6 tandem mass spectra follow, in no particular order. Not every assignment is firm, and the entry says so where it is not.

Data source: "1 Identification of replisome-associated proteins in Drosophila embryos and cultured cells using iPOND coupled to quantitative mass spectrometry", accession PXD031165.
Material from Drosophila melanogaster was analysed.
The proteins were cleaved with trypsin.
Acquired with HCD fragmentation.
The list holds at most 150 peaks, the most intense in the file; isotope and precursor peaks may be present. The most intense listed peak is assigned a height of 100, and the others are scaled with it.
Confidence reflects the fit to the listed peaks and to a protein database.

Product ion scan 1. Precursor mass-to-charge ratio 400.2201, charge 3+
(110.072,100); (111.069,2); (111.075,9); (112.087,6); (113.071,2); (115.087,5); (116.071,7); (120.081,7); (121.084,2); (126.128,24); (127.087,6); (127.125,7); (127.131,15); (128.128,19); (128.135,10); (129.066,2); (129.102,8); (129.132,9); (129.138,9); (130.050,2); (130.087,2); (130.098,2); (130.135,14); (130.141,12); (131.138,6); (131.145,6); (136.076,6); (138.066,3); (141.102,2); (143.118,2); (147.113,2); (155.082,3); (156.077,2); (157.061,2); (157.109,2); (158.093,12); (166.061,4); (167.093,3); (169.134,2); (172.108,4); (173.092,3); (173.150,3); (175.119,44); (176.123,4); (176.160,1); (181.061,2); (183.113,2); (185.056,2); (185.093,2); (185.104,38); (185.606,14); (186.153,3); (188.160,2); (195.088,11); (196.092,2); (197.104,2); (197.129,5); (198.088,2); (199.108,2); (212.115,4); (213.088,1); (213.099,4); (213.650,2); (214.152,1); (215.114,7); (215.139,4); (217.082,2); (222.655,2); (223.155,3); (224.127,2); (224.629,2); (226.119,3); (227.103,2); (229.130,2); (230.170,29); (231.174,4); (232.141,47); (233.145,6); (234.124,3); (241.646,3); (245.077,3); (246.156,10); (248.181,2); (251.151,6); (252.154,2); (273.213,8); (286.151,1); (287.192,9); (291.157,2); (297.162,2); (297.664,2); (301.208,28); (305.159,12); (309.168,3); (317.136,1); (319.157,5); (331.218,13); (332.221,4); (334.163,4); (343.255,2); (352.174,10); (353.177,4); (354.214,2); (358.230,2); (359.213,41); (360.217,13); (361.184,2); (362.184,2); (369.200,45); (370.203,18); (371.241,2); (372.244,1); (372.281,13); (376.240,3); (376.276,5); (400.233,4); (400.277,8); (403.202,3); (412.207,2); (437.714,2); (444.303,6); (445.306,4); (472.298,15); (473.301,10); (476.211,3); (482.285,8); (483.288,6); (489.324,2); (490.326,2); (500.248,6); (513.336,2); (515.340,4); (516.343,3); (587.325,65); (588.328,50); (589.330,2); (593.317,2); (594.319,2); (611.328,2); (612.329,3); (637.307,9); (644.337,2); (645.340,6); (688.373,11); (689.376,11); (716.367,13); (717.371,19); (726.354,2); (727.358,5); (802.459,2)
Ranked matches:
1) [TMT6plex]-EIDELHGR with an M+1 precursor (confident)
Chemical formula: C48[13C]4H85N14[15N]O17; Order taken from the database: none
Matched peaks:
| m/z | ion |
|---|---|
| 175.119 | y1 +R |
| 232.141 | y2 +G |
| 369.200 | y3 +H |
| 185.104 | y3(2+) |
| 482.285 | y4 +L |
| 241.646 | y4(2+) |
| 611.328 | y5 +E |
| 726.354 | y6 +D |
| 359.213 | b1 +[TMT6plex]-E |
| 472.298 | b2 +I |
| 587.325 | b3 +D |
| 716.367 | b4 +E |
| 157.109 | y1-H2O |
| 158.093 | y1-NH3 |
| 215.114 | y2-NH3 |
| 352.174 | y3-NH3 |
| 593.317 | y5-H2O |
| 297.162 | y5-H2O(2+) |
| 331.218 | a1 |
| 444.303 | a2 |
| 688.373 | a4 |
| 167.093 | internal HG-CO |
| 195.088 | internal HG |
| 217.082 | internal DE-CO |
| 223.155 | internal LH-CO |
| 245.077 | internal DE |
| 251.151 | internal LH |
| 110.072 | immonium H |
| 112.087 | immonium R-NH3 |
| 230.170 | cleaved tag |
| 126.128 | reporter |
| 127.125 | reporter |
| 127.131 | reporter |
| 128.128 | reporter |
| 128.135 | reporter |
| 129.132 | reporter |
| 129.138 | reporter |
| 130.135 | reporter |
| 130.141 | reporter |
| 131.138 | reporter |
| 131.145 | reporter |
| 111.075 | immonium H isotope |
| 176.123 | y1 isotope |
| 185.606 | y3(2+) isotope |
| 196.092 | internal HG isotope |
| 231.174 | cleaved tag isotope |
| 233.145 | y2 isotope |
| 252.154 | internal LH isotope |
| 297.664 | y5-H2O(2+) isotope |
| 332.221 | a1 isotope |
| 353.177 | y3-NH3 isotope |
| 360.217 | b1 isotope |
| 370.203 | y3 isotope |
| 473.301 | b2 isotope |
| 588.328 | b3 isotope |
| 589.330 | b3 2nd isotope |
| 594.319 | y5-H2O isotope |
| 612.329 | y5 isotope |
| 689.376 | a4 isotope |
| 717.371 | b4 isotope |
| 727.358 | y6 isotope |

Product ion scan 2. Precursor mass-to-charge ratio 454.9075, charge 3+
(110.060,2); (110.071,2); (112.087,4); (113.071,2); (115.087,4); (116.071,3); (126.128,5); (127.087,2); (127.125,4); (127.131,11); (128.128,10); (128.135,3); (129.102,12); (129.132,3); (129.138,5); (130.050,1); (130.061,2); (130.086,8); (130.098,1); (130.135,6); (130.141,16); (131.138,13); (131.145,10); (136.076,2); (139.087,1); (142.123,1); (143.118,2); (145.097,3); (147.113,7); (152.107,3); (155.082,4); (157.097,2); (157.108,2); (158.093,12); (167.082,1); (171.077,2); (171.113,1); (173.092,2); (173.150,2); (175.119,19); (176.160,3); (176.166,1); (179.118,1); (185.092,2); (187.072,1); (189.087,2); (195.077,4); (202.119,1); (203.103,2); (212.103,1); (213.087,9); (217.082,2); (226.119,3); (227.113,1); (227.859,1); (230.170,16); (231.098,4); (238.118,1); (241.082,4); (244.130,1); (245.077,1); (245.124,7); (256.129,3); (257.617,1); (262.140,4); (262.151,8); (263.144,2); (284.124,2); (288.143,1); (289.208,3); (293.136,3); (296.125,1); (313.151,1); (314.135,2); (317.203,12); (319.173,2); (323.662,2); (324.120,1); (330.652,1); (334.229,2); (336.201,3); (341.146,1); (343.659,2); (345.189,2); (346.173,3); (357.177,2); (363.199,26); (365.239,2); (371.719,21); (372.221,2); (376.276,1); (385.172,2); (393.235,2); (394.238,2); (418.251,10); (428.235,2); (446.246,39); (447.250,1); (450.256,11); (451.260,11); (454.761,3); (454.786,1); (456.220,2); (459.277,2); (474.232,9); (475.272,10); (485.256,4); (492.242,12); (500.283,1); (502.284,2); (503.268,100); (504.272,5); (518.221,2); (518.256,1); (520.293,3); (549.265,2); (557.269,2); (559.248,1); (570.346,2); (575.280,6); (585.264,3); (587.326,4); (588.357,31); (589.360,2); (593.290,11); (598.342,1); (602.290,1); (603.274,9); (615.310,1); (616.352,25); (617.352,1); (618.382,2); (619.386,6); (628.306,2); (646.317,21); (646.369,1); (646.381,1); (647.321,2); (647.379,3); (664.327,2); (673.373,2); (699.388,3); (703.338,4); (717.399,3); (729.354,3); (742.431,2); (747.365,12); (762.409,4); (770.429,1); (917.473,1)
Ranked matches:
1) [TMT6plex]-SEGLTAT[Dehydrated]ETSR (fairly confident)
Chemical formula: C53[13C]4H96N15[15N]O22; Order taken from the database: none
Matched peaks:
| m/z | ion |
|---|---|
| 175.119 | y1 +R |
| 262.151 | y2 +S |
| 363.199 | y3 +T |
| 492.242 | y4 +E |
| 575.280 | y5 +T[Dehydrated] |
| 288.143 | y5(2+) |
| 646.317 | y6 +A |
| 323.662 | y6(2+) |
| 747.365 | y7 +T |
| 917.473 | y9 +GL |
| 317.203 | b1 +[TMT6plex]-S |
| 446.246 | b2 +E |
| 503.268 | b3 +G |
| 616.352 | b4 +L |
| 717.399 | b5 +T |
| 157.108 | y1-H2O |
| 158.093 | y1-NH3 |
| 245.124 | y2-NH3 |
| 345.189 | y3-H2O |
| 346.173 | y3-NH3 |
| 474.232 | y4-H2O |
| 557.269 | y5-H2O |
| 628.306 | y6-H2O |
| 729.354 | y7-H2O |
| 428.235 | b2-H2O |
| 485.256 | b3-H2O |
| 598.342 | b4-H2O |
| 699.388 | b5-H2O |
| 770.429 | b6-H2O |
| 289.208 | a1 |
| 418.251 | a2 |
| 475.272 | a3 |
| 588.357 | a4 |
| 127.087 | internal AT[Dehydrated]-CO |
| 143.118 | internal GL-CO |
| 145.097 | internal TA-CO |
| 155.082 | internal AT[Dehydrated] |
| 171.077 | internal TS-H2O |
| 171.113 | internal GL |
| 173.092 | internal TA |
| 185.092 | internal T[Dehydrated]E-CO |
| 187.072 | internal EG |
| 189.087 | internal TS |
| 195.077 | internal T[Dehydrated]E-H2O |
| 203.103 | internal ET-CO |
| 213.087 | internal T[Dehydrated]E |
| 231.098 | internal ET |
| 238.118 | internal TAT[Dehydrated]-H2O |
| 256.129 | internal TAT[Dehydrated] |
| 284.124 | internal AT[Dehydrated]E |
| 296.125 | internal T[Dehydrated]ET-H2O |
| 314.135 | internal T[Dehydrated]ET |
| 385.172 | internal TAT[Dehydrated]E |
| 112.087 | immonium R-NH3 |
| 230.170 | cleaved tag |
| 126.128 | reporter |
| 127.125 | reporter |
| 127.131 | reporter |
| 128.128 | reporter |
| 128.135 | reporter |
| 129.132 | reporter |
| 129.138 | reporter |
| 130.135 | reporter |
| 130.141 | reporter |
| 131.138 | reporter |
| 131.145 | reporter |
| 447.250 | b2 isotope |
| 504.272 | b3 isotope |
| 589.360 | a4 isotope |
| 617.352 | b4 isotope |
| 647.321 | y6 isotope |

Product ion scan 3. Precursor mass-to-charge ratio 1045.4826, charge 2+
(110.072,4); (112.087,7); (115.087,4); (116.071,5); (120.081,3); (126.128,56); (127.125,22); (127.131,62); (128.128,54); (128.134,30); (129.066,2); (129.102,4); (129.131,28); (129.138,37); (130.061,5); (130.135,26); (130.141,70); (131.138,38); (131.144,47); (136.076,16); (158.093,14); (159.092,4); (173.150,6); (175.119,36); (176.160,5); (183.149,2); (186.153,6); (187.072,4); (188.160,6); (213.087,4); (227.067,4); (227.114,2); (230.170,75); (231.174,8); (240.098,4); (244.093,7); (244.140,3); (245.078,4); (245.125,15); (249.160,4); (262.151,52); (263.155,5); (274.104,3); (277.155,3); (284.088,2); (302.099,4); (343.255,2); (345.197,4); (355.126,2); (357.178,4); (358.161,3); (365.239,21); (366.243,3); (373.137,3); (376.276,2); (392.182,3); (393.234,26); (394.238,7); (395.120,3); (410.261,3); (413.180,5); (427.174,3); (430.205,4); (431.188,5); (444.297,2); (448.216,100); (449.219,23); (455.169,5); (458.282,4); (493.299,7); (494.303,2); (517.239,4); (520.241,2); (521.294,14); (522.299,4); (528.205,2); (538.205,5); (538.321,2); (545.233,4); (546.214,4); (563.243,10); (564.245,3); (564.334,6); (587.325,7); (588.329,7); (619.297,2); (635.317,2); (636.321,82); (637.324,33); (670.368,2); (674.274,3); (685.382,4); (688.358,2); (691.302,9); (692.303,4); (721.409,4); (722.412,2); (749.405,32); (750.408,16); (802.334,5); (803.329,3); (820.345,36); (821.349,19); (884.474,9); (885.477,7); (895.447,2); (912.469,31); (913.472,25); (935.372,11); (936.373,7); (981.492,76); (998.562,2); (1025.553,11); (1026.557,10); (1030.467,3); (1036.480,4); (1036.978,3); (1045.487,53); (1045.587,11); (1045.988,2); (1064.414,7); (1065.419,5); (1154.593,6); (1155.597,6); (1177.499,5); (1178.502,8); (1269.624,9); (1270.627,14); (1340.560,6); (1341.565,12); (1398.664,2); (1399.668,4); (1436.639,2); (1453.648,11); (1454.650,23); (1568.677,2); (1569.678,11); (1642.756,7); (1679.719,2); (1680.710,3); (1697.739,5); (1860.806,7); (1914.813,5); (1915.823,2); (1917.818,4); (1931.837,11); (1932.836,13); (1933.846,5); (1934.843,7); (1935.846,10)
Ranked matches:
1) [TMT6plex]-YQDLYIEDEQDGESR with an M+1 precursor (confident)
Chemical formula: C86[13C]4H134N21[15N]O35; Order taken from the database: G12-E13
Matched peaks:
| m/z | ion |
|---|---|
| 175.119 | y1 +R |
| 262.151 | y2 +S |
| 448.216 | y4 +GE |
| 563.243 | y5 +D |
| 691.302 | y6 +Q |
| 820.345 | y7 +E |
| 935.372 | y8 +D |
| 1064.414 | y9 +E |
| 1177.499 | y10 +I |
| 1340.560 | y11 +Y |
| 1453.648 | y12 +L |
| 1568.677 | y13 +D |
| 393.234 | b1 +[TMT6plex]-Y |
| 521.294 | b2 +Q |
| 636.321 | b3 +D |
| 749.405 | b4 +L |
| 912.469 | b5 +Y |
| 1025.553 | b6 +I |
| 1154.593 | b7 +E |
| 1269.624 | b8 +D |
| 1398.664 | b9 +E |
| 158.093 | y1-NH3 |
| 244.140 | y2-H2O |
| 245.125 | y2-NH3 |
| 430.205 | y4-H2O |
| 431.188 | y4-NH3 |
| 545.233 | y5-H2O |
| 546.214 | y5-NH3 |
| 674.274 | y6-NH3 |
| 802.334 | y7-H2O |
| 1679.719 | y14-NH3 |
| 619.297 | b3-NH3 |
| 895.447 | b5-NH3 |
| 365.239 | a1 |
| 493.299 | a2 |
| 721.409 | a4 |
| 884.474 | a5 |
| 1036.480 | parent-NH3(2+) |
| 187.072 | internal GE |
| 227.067 | internal ED-H2O |
| 244.093 | internal QD |
| 245.078 | internal ED |
| 249.160 | internal LY-CO |
| 274.104 | internal GES |
| 277.155 | internal LY |
| 284.088 | internal DGE-H2O |
| 302.099 | internal DGE |
| 355.126 | internal DEQ-H2O |
| 357.178 | internal QDL |
| 358.161 | internal IED |
| 373.137 | internal DEQ |
| 392.182 | internal DLY |
| 520.241 | internal QDLY |
| 112.087 | immonium R-NH3 |
| 136.076 | immonium Y |
| 230.170 | cleaved tag |
| 126.128 | reporter |
| 127.125 | reporter |
| 127.131 | reporter |
| 128.128 | reporter |
| 128.134 | reporter |
| 129.131 | reporter |
| 129.138 | reporter |
| 130.135 | reporter |
| 130.141 | reporter |
| 131.138 | reporter |
| 131.144 | reporter |
| 231.174 | cleaved tag isotope |
| 263.155 | y2 isotope |
| 366.243 | a1 isotope |
| 394.238 | b1 isotope |
| 449.219 | y4 isotope |
| 494.303 | a2 isotope |
| 522.299 | b2 isotope |
| 564.245 | y5 isotope |
| 637.324 | b3 isotope |
| 692.303 | y6 isotope |
| 722.412 | a4 isotope |
| 750.408 | b4 isotope |
| 821.349 | y7 isotope |
| 885.477 | a5 isotope |
| 913.472 | b5 isotope |
| 936.373 | y8 isotope |
| 1026.557 | b6 isotope |
| 1036.978 | parent-NH3(2+) isotope |
| 1065.419 | y9 isotope |
| 1155.597 | b7 isotope |
| 1178.502 | y10 isotope |
| 1270.627 | b8 isotope |
| 1341.565 | y11 isotope |
| 1399.668 | b9 isotope |
| 1454.650 | y12 isotope |
| 1569.678 | y13 isotope |
| 1680.710 | y14-NH3 isotope |

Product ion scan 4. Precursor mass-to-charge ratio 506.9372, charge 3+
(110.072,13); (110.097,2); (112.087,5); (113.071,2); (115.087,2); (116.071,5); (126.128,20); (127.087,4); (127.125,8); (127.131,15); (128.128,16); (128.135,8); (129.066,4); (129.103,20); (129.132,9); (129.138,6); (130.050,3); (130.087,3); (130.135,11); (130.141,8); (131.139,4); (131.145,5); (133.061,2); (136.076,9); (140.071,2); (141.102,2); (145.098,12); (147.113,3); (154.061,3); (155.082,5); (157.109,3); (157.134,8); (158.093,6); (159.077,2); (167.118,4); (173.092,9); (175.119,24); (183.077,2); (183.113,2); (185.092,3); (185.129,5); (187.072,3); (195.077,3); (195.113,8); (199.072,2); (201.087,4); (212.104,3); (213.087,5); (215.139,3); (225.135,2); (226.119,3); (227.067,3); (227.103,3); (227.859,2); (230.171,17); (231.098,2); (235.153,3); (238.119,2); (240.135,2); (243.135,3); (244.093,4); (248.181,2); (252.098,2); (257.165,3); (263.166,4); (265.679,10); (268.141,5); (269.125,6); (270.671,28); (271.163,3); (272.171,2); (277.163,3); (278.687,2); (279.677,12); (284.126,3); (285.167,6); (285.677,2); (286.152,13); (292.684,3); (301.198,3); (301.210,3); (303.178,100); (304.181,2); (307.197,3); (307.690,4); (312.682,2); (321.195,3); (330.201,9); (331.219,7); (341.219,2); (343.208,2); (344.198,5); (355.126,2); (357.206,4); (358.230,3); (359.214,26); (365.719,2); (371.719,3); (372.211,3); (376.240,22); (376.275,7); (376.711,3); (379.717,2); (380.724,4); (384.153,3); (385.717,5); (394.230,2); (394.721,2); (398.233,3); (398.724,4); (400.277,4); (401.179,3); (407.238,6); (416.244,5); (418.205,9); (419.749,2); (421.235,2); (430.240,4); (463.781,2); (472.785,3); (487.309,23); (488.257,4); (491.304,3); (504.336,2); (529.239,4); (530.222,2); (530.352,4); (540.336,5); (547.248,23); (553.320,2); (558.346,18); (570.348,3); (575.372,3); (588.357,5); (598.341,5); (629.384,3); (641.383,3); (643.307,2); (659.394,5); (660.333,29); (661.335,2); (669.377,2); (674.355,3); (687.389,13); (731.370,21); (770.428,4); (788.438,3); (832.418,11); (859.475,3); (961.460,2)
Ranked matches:
1) EK[TMT6plex]AETALEDQR (confident)
Chemical formula: C60[13C]4H108N17[15N]O24; Order taken from the database: E1-K2
Matched peaks:
| m/z | ion |
|---|---|
| 175.119 | y1 +R |
| 303.178 | y2 +Q |
| 418.205 | y3 +D |
| 547.248 | y4 +E |
| 660.333 | y5 +L |
| 731.370 | y6 +A |
| 832.418 | y7 +T |
| 961.460 | y8 +E |
| 487.309 | b2 +EK[TMT6plex] |
| 558.346 | b3 +A |
| 279.677 | b3(2+) |
| 687.389 | b4 +E |
| 344.198 | b4(2+) |
| 788.438 | b5 +T |
| 394.721 | b5(2+) |
| 859.475 | b6 +A |
| 430.240 | b6(2+) |
| 157.109 | y1-H2O |
| 158.093 | y1-NH3 |
| 285.167 | y2-H2O |
| 286.152 | y2-NH3 |
| 401.179 | y3-NH3 |
| 529.239 | y4-H2O |
| 530.222 | y4-NH3 |
| 643.307 | y5-NH3 |
| 235.153 | b2-H2O(2+) |
| 540.336 | b3-H2O |
| 270.671 | b3-H2O(2+) |
| 271.163 | b3-NH3(2+) |
| 669.377 | b4-H2O |
| 770.428 | b5-H2O |
| 385.717 | b5-H2O(2+) |
| 421.235 | b6-H2O(2+) |
| 530.352 | a3 |
| 659.394 | a4 |
| 145.098 | internal TA-CO |
| 155.082 | internal TA-H2O |
| 157.134 | internal AL-CO |
| 173.092 | internal TA |
| 183.077 | internal AE-H2O |
| 185.129 | internal AL |
| 201.087 | internal AE |
| 213.087 | internal ET-H2O |
| 215.139 | internal LE-CO |
| 231.098 | internal ET |
| 243.135 | internal LE |
| 244.093 | internal DQ |
| 112.087 | immonium R-NH3 |
| 230.171 | cleaved tag |
| 126.128 | reporter |
| 127.125 | reporter |
| 127.131 | reporter |
| 128.128 | reporter |
| 128.135 | reporter |
| 129.132 | reporter |
| 129.138 | reporter |
| 130.135 | reporter |
| 130.141 | reporter |
| 131.139 | reporter |
| 131.145 | reporter |
| 304.181 | y2 isotope |
| 661.335 | y5 isotope |

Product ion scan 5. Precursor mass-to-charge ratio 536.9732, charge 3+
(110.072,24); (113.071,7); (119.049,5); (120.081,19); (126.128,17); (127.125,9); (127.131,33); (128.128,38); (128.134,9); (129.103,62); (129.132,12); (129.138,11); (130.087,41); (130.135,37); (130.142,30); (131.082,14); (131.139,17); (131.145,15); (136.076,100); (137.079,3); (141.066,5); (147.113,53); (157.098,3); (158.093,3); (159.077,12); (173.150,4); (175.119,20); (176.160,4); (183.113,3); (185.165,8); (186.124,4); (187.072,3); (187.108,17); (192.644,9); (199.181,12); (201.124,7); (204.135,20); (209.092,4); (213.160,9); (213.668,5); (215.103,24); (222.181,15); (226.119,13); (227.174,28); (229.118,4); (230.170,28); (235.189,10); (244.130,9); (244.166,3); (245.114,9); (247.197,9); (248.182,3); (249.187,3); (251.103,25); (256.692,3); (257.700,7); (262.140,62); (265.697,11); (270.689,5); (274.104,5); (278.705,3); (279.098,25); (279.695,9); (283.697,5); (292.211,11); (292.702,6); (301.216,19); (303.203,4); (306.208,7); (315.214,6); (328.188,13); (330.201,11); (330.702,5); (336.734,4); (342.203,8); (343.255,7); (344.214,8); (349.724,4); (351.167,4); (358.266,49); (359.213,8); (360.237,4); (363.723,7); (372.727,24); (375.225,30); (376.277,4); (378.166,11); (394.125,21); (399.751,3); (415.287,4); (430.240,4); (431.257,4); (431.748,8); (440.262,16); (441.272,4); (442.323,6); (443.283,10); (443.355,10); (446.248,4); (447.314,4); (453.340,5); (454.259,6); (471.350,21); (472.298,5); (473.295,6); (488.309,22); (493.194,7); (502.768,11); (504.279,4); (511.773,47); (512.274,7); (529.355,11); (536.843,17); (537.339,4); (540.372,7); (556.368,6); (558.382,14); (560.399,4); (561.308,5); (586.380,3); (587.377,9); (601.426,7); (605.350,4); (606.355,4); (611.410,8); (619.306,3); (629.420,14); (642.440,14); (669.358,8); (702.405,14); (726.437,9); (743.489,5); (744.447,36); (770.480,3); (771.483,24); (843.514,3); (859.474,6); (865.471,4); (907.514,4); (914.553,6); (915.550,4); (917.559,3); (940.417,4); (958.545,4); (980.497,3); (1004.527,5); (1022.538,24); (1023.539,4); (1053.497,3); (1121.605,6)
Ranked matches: unassigned

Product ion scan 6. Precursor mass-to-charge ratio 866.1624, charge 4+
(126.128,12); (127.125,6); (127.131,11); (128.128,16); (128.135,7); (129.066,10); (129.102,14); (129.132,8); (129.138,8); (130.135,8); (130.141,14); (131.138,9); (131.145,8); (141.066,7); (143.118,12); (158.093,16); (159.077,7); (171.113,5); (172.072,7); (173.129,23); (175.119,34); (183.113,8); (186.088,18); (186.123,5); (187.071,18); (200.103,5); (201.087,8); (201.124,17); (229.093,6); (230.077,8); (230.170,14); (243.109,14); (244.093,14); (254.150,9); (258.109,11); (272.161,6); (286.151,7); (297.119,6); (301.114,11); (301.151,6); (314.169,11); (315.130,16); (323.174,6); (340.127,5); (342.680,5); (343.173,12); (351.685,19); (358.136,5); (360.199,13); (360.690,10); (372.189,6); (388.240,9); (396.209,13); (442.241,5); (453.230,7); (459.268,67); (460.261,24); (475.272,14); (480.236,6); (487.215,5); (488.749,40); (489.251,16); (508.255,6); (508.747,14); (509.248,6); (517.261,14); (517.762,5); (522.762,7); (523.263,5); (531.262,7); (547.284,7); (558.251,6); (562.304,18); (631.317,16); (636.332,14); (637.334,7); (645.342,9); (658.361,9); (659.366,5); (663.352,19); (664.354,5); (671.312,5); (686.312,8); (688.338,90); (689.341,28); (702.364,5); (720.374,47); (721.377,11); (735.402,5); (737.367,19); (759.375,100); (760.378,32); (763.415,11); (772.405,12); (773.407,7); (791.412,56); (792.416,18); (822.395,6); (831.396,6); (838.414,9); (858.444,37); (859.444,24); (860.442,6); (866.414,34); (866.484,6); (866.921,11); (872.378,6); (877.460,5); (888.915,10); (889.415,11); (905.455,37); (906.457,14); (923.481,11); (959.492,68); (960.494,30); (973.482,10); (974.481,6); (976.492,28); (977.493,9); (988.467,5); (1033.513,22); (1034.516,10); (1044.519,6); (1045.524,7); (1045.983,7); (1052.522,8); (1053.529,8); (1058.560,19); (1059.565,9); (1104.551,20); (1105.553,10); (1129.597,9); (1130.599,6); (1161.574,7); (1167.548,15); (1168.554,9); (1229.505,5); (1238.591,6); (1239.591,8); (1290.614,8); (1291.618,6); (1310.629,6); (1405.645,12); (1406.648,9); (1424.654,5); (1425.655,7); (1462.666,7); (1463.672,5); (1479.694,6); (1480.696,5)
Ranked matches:
1) SASSTGANAGAGEDGK[TMT6plex]ADAQNGGEAVTVAGGDVGGAR (fairly confident)
Chemical formula: C134[13C]4H226N45[15N]O58; Order taken from the database: S1-A2, S3-A17, A19-Q20, N21-E24, G31-D32, G34-A36
Matched peaks:
| m/z | ion |
|---|---|
| 175.119 | y1 +R |
| 360.199 | y4 +GGA |
| 459.268 | y5 +V |
| 631.317 | y7 +GD |
| 688.338 | y8 +G |
| 759.375 | y9 +A |
| 858.444 | y10 +V |
| 959.492 | y11 +T |
| 1058.560 | y12 +V |
| 1129.597 | y13 +A |
| 159.077 | b2 +SA |
| 831.396 | b17(2+) |
| 888.915 | b18(2+) +D |
| 988.467 | b20(2+) +AQ |
| 158.093 | y1-NH3 |
| 286.151 | y3-NH3 |
| 343.173 | y4-NH3 |
| 442.241 | y5-NH3 |
| 671.312 | y8-NH3 |
| 141.066 | b2-H2O |
| 315.130 | b4-H2O |
| 822.395 | b17-H2O(2+) |
| 186.088 | internal GAG |
| 200.103 | internal AGA |
| 229.093 | internal NGG |
| 230.077 | internal GGD |
| 243.109 | internal GAN |
| 244.093 | internal GGE |
| 254.150 | internal AVT-H2O |
| 258.109 | internal AGE |
| 272.161 | internal AVT |
| 301.114 | internal AGGD |
| 358.136 | internal NGGE |
| 230.170 | cleaved tag |
| 126.128 | reporter |
| 127.125 | reporter |
| 127.131 | reporter |
| 128.128 | reporter |
| 128.135 | reporter |
| 129.132 | reporter |
| 129.138 | reporter |
| 130.135 | reporter |
| 130.141 | reporter |
| 131.138 | reporter |
| 131.145 | reporter |
| 689.341 | y8 isotope |
| 760.378 | y9 isotope |
| 859.444 | y10 isotope |
| 860.442 | y10 2nd isotope |
| 889.415 | b18(2+) isotope |
| 960.494 | y11 isotope |
| 1059.565 | y12 isotope |
| 1130.599 | y13 isotope |